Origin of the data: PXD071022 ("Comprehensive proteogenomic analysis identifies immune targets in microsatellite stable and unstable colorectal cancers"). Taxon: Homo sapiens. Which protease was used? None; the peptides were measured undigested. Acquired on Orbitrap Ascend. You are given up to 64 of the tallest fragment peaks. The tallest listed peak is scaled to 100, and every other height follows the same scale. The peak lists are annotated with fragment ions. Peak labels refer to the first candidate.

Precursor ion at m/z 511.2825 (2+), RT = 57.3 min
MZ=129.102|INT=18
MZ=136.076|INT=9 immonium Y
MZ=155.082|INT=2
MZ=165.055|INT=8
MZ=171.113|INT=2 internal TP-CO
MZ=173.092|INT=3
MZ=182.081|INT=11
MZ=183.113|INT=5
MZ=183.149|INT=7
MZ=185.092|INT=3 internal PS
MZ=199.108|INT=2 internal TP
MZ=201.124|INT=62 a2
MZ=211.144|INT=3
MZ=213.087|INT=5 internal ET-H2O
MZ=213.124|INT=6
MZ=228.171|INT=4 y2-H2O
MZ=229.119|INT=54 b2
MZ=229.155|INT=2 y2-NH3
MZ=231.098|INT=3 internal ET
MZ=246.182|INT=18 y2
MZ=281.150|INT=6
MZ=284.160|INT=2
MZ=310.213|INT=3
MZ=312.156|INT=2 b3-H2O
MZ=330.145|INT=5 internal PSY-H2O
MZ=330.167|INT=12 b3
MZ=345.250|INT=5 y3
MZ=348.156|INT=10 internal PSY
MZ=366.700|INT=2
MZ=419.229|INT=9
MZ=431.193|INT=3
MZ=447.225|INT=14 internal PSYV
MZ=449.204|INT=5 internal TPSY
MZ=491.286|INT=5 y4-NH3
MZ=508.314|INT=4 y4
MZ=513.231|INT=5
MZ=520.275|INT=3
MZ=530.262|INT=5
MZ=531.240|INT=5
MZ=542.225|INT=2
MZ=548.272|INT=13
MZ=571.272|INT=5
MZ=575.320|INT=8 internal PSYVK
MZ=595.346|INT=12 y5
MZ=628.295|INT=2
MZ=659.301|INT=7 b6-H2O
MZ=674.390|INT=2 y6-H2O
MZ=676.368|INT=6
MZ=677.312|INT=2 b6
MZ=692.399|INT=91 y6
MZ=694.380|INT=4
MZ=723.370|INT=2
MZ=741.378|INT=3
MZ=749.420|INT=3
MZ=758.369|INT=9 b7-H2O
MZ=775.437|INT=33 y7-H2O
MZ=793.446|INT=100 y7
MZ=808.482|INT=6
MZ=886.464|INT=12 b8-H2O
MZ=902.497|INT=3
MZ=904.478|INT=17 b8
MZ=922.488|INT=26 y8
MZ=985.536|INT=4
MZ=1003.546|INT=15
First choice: VETPSYVKV [0.99]
Theoretical neutral mass: 1020.5492 Da
Intensity explained: 76%
Bonds covered: 8 of 8
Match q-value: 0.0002
Order not shown by the fragments: none